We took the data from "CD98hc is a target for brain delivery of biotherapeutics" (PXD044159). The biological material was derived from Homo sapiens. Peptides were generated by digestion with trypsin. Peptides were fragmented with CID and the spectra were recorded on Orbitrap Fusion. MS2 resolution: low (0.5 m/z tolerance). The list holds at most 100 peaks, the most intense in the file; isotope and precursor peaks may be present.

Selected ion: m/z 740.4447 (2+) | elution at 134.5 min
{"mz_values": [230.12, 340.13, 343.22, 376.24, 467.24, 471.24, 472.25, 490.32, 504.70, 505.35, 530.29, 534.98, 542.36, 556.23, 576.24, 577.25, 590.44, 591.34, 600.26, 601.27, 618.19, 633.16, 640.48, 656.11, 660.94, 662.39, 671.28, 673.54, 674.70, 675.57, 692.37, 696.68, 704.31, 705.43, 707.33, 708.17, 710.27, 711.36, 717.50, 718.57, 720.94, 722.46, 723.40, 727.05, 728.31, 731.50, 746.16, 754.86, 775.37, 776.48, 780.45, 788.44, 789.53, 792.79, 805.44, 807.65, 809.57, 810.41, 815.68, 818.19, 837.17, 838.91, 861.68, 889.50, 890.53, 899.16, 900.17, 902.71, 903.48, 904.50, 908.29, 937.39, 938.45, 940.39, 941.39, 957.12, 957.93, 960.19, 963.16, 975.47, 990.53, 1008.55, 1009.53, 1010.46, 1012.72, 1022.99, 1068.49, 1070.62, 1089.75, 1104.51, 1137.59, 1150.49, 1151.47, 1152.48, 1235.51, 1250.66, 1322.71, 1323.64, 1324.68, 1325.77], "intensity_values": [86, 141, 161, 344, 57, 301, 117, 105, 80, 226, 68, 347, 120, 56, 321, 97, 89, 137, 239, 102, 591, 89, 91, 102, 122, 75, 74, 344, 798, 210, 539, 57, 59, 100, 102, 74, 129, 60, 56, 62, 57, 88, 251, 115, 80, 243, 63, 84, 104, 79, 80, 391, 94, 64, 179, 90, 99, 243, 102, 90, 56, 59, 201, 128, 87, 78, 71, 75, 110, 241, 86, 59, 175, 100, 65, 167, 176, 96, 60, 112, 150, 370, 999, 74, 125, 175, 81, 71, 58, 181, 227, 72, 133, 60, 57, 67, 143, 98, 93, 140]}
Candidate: (tmt)-LFSDLVAEK(tmt), 0.99
Chemical formula: C63[13C]8H116N12[15N]2O19
Mass error: -0.1 ppm
Matched intensity: 24%
Bonds covered: 8 of 8
Protein match: Collagen alpha-2(VI) chain (COL6A2, P12110)
Measured neutral mass: 1478.875 Da
Residues the ladder does not order: none
What each peak is:
692.37  b4+
788.44  y5+
376.24  y1+
576.24  y3+
731.50  precursor-H2O++
904.50  b6+
1137.59  y8+
505.35  y2+
1104.51  b8+
805.44  b5+
343.22  b1+
990.53  y7+
975.47  b7+
903.48  y6+
490.32  b2+
789.53  y5+ isotope